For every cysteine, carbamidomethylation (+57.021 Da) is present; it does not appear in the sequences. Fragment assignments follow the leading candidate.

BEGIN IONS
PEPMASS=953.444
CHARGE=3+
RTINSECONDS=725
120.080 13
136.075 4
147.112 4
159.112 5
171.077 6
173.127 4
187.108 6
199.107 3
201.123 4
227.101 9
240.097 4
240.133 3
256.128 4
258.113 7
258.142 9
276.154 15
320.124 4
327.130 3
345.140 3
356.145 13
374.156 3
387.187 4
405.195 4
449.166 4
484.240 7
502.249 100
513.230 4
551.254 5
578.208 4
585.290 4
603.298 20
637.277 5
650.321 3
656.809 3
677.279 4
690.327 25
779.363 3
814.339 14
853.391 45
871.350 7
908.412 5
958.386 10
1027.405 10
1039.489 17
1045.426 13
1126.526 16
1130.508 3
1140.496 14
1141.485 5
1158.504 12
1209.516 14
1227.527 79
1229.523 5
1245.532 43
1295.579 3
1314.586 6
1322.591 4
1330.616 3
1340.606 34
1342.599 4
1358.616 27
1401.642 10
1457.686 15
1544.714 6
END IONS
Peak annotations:
ion	m/z
y1 +K	147.112
y2 +E	276.154
y3 +E	405.195
y4 +P	502.249
y5 +T	603.298
y6 +S	690.327
y7 +Y	853.391
y9 +SV	1039.489
y10 +S	1126.526
y12 +ST	1314.586
y13 +S	1401.642
b3 +DGF	320.124
b4 +E	449.166
b5 +E	578.208
b6 +V	677.279
b7 +H	814.339
b8 +G	871.350
b9 +S	958.386
b10 +S	1045.426
b11 +L	1158.504
b12 +S	1245.532
b13 +L	1358.616
b14 +V	1457.686
b15 +S	1544.714
y2-H2O	258.142
y3-H2O	387.187
y4-H2O	484.240
y5-H2O	585.290
b10-H2O	1027.405
b11-H2O	1140.496
b12-H2O	1227.527
b13-H2O	1340.606
a11	1130.508
a13	1330.616
internal VS-CO	159.112
internal SL-CO	173.127
internal VS	187.108
internal TP	199.107
internal SL	201.123
internal PE	227.101
internal PEE	356.145
imm(F)	120.080
imm(Y)	136.075
Candidate peptides:
- DGFEEVHGSSLSLVSSTSSVYSTPEEK - 0.99
Elemental formula: C122H188N30O49
Explained intensity: 87%
Measured neutral mass: 2857.310 Da
Stretches of unproven order: D1-F3, S16-T17, S19-V20

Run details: Cleavage enzyme: trypsin. Note that the instrument was Orbitrap Fusion Lumos.